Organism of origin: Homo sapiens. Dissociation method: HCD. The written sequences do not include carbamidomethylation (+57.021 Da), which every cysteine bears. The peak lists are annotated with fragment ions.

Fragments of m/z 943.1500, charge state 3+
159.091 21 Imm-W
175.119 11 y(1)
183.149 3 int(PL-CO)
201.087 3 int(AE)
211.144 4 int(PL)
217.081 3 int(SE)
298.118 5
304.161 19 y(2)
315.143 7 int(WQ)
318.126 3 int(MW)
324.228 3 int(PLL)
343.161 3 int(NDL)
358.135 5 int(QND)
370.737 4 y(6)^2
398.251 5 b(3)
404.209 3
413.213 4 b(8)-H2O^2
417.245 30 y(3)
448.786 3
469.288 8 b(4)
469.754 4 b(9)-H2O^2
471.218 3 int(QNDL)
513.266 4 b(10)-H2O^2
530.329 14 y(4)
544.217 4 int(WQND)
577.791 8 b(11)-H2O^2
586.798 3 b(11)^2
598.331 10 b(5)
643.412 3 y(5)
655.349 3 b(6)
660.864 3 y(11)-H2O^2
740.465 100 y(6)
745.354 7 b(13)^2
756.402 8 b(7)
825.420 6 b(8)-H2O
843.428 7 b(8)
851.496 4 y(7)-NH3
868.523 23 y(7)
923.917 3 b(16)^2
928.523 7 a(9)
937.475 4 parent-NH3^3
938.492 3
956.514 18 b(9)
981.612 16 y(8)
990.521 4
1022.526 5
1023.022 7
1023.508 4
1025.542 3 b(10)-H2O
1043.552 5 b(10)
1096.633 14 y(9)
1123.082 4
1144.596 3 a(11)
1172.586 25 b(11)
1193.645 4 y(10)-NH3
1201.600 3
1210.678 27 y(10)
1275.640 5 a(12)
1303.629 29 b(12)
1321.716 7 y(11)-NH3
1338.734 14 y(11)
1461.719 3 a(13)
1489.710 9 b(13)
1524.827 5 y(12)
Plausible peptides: {"RQIAEGTSISEMWQNDLQPLLIER": "almost certain"}
Molecular formula: C122H199N35O40S
Calculated mass: 2826.4334 Da
Protein match: Glutaminyl-peptide cyclotransferase (QPCT, Q16769)
Protein positions: 54-77
Protein's organism: Homo sapiens
Measured neutral mass: 2826.428 Da
Residues the ladder does not order: R1-I3